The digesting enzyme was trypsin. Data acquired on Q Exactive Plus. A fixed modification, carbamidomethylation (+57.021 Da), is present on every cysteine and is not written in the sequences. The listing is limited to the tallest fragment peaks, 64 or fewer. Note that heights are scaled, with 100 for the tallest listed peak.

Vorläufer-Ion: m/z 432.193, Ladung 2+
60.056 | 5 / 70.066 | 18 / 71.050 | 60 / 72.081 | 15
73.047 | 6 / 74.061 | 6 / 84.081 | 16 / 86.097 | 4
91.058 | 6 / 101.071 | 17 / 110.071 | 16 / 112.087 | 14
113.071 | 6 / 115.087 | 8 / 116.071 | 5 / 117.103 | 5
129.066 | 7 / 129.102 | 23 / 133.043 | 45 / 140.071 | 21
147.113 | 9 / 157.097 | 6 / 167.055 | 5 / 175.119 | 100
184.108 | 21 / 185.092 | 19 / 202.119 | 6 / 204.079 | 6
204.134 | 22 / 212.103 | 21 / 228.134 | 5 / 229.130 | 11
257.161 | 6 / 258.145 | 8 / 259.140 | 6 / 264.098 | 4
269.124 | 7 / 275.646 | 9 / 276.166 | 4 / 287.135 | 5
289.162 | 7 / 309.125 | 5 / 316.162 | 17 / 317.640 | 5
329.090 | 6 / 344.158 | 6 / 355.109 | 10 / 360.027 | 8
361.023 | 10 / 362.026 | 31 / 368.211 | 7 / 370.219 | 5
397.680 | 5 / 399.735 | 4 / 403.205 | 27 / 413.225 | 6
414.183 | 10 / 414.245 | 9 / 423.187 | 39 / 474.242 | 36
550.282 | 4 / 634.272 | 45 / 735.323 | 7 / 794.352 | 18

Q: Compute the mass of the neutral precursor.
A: 862.371 Da, from (m/z − 1.00728) × 2.

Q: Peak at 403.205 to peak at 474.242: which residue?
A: The match is alanine (A): gap 71.037, residue mass 71.037.

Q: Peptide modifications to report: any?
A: No.

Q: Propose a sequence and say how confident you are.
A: QTCANNR (confidence 99%)

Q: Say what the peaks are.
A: 74.061 (T immonium) | 101.071 (a1) | 112.087 (R-NH3 immonium) | 133.043 (C(cam) immonium) | 175.119 (y1) | 202.119 (a2) | 212.103 (b2-H2O) | 289.162 (y2) | 309.125 (y5-NH3++) | 317.640 (y5++) | 403.205 (y3) | 423.187 (parent-H2O++) | 474.242 (y4) | 634.272 (y5) | 735.323 (y6)